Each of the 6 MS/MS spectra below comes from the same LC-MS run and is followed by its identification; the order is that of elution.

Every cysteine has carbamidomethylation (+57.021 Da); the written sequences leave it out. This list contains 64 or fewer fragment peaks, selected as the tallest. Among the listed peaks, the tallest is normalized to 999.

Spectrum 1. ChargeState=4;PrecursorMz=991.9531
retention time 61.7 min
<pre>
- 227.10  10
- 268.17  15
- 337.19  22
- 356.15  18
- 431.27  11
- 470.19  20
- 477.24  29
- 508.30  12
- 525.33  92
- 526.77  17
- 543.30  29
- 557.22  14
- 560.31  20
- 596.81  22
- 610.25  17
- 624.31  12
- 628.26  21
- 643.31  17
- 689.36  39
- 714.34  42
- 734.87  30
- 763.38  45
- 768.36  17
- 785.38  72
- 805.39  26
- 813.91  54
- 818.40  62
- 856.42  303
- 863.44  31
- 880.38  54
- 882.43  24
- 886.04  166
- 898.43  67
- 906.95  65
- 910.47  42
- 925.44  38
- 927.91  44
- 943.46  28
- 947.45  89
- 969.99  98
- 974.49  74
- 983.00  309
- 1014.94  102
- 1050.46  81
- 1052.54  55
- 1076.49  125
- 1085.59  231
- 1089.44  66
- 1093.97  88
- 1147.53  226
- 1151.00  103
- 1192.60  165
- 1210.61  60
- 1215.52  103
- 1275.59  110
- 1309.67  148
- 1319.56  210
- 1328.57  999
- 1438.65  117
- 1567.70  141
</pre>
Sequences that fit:
- GKEEQAAAAPVASVPEENSASSATDEYQAEEEEEQKR: almost certain, 99%
Mass error: +2.6 ppm
Peaks accounted for: 227.10 int PE, 268.17 int APV, 356.15 int PEE, 431.27 y3, 470.19 int PEEN, 477.24 b10^2+, 526.77 b11^2+, 560.31 y4, 596.81 b13-H2O^2+, 628.26 int PEENSA, 643.31 b6, 689.36 y5, 714.34 b7, 768.36 b8-NH3, 785.38 b8, 818.40 y6, 856.42 b9, 886.04 y23^3+, 927.91 y15^2+, 947.45 y7, 1014.94 y17^2+, 1050.46 y18^2+, 1052.54 b11, 1076.49 y8, 1093.97 y19^2+, 1147.53 y9, 1151.00 y20^2+, 1192.60 b13-H2O, 1210.61 b13, 1215.52 y21^2+, 1275.59 y10, 1309.67 b14, 1319.56 y23-H2O^2+, 1328.57 y23^2+, 1438.65 y11, 1567.70 y12

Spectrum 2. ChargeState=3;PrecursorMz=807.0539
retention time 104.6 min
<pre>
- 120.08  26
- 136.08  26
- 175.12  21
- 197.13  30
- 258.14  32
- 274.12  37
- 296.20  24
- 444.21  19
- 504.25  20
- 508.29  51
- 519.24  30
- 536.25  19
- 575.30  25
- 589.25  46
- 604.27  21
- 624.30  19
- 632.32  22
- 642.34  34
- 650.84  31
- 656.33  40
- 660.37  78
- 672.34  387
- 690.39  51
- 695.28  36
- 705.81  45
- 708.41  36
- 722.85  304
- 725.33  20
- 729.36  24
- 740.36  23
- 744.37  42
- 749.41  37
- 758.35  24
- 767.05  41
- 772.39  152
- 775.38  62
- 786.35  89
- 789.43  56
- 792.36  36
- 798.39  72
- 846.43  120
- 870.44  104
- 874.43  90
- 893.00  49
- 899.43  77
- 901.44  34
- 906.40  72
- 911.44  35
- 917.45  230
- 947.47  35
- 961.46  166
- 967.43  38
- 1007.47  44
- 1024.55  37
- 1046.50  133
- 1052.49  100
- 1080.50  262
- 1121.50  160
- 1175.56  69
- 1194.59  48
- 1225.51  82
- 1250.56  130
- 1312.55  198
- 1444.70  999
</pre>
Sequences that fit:
- FSGQEMPVVPTAEEAADQAGKEK: highly likely, 90%
Mass error: +1.1 ppm
Organism: Toxoplasma gondii
Peaks accounted for: 120.08 F immonium, 274.12 b3-H2O, 296.20 int PVV, 660.37 y6, 722.85 y14^2+, 758.35 y7-NH3, 772.39 y15^2+, 775.38 y7, 846.43 y8, 870.44 y17^2+, 1046.50 y10, 1175.56 y11, 1444.70 y14

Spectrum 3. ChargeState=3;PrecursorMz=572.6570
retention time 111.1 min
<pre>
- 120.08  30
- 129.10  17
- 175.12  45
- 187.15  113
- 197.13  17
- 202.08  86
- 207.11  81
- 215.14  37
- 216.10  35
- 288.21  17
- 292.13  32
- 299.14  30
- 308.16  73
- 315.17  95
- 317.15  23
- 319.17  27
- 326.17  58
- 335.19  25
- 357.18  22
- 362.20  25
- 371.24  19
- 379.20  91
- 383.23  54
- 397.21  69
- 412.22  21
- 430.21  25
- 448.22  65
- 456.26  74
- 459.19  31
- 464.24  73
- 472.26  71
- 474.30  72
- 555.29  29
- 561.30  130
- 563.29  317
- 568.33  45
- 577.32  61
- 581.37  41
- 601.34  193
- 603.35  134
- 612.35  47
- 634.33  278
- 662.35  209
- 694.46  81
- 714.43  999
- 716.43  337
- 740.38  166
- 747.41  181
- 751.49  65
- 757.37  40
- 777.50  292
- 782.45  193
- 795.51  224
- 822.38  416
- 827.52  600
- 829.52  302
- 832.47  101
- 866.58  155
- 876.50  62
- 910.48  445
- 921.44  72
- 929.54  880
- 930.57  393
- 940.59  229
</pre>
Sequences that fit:
- LTRPILTVCTLESGR: almost certain, 99%
Mass error: +5.3 ppm
Organism: Toxoplasma gondii
Peaks accounted for: 175.12 y1, 187.15 a2, 197.13 b2-H2O, 215.14 b2, 216.10 y4-NH3^2+, 319.17 y3, 371.24 b3, 448.22 y4, 561.30 y5, 581.37 b5, 662.35 y6, 694.46 b6, 777.50 b7-H2O, 795.51 b7, 822.38 y7, 921.44 y8

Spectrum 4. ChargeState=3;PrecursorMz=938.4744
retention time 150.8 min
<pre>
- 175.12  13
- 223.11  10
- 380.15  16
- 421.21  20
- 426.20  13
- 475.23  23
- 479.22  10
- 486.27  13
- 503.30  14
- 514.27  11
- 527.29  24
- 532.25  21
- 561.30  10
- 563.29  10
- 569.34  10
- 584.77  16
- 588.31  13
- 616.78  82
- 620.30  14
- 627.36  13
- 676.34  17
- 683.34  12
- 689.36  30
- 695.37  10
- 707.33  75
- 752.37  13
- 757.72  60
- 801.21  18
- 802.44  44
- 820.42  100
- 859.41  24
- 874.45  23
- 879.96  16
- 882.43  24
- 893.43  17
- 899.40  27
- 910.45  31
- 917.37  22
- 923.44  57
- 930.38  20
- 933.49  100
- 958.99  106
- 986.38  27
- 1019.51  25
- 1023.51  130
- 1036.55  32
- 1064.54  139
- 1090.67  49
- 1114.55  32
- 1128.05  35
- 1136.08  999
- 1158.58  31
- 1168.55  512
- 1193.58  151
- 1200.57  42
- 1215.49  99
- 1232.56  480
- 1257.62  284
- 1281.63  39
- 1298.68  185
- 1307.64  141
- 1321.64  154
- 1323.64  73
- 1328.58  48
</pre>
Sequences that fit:
- VTVGGEPQEASAFESALSPGSPSSLRPR: highly likely, 90%
Mass error: +0.8 ppm
Organism: Toxoplasma gondii
Peaks accounted for: 175.12 y1, 426.20 int PQEA, 527.29 y10^2+, 627.36 y12^2+, 879.96 y17^2+, 958.99 y19^2+, 1023.51 y20^2+, 1036.55 y10-NH3, 1136.08 y22^2+, 1200.57 y23^2+, 1257.62 y25^2+
Probable second peptide in the scan: YSSDVQEMILSSATADR, charge 2, m/z 936.94; its peaks: 620.30 y6, 707.33 y7, 820.42 y8, 1064.54 y10, 1321.64 y12

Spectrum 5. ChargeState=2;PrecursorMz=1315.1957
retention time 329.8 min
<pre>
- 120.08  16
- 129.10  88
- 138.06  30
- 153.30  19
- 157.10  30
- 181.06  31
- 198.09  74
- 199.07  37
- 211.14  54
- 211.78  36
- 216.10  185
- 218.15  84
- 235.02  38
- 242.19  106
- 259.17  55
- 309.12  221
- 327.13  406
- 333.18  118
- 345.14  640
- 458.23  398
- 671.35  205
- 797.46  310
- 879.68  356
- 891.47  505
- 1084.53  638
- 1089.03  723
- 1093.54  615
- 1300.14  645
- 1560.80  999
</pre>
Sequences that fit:
- [+42.0106]-SSQLKPIICPSVLASDLSSLASDAK: highly likely, 90%
Mass error: +3.4 ppm
Organism: Toxoplasma gondii
Peaks accounted for: 129.10 y1-H2O, 198.09 int SQ-H2O, 199.07 b2-H2O, 211.14 int PI, 216.10 int SQ, 218.15 y2, 242.19 int LK, 327.13 b3-H2O, 333.18 y3, 345.14 b3, 458.23 b4, 891.47 y9, 1093.54 y11, 1560.80 y16

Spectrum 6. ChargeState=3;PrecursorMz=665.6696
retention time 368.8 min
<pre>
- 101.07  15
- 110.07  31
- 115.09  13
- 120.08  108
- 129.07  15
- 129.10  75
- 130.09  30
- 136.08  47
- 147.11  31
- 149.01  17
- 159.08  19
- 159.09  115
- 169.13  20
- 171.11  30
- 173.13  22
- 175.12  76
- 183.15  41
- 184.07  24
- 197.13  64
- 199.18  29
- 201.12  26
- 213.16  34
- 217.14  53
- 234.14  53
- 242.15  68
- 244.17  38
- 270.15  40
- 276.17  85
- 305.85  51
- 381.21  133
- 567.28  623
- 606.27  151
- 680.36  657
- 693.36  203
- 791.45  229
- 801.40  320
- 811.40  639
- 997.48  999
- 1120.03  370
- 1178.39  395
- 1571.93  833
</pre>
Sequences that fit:
- LSDGEGVAAVVWMLGEFSK: highly likely, 90%
Mass error: +2.5 ppm
Peaks accounted for: 120.08 F immonium, 129.10 y1-H2O, 130.09 y1-NH3, 147.11 y1, 159.09 W immonium, 171.11 int VA, 173.13 a2, 201.12 b2, 234.14 y2, 242.15 int VAA, 381.21 y3, 567.28 y5, 680.36 y6, 811.40 y7, 997.48 y8

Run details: Organisms in this study: Homo sapiens and Toxoplasma gondii RH. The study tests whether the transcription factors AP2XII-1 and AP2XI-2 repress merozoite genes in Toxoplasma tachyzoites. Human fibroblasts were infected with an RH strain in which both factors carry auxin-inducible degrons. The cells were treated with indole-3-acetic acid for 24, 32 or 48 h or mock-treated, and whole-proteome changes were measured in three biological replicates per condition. Infected human fibroblasts were lysed in cell lysis buffer. Proteins were stacked on a NuPAGE gel and digested in-gel with trypsin. NanoLC-MS/MS used a 200 cm µPAC column, a 360-min gradient and a Q Exactive HF. Conditions of this sample: strain: RH AP2XII-1 mAID / AP2XI-2 mAID; material: infected human foreskin fibroblast cells; genotype: AP2XII-1 and AP2XI-2 conditional double knockdown (auxin-inducible degron); treatment: indole-3-acetic acid (AP2 depletion); time: 48 h; medium: DMEM with 10% fetal bovine serum. Digestion: trypsin. Tandem mass spectra were obtained on Q Exactive HF.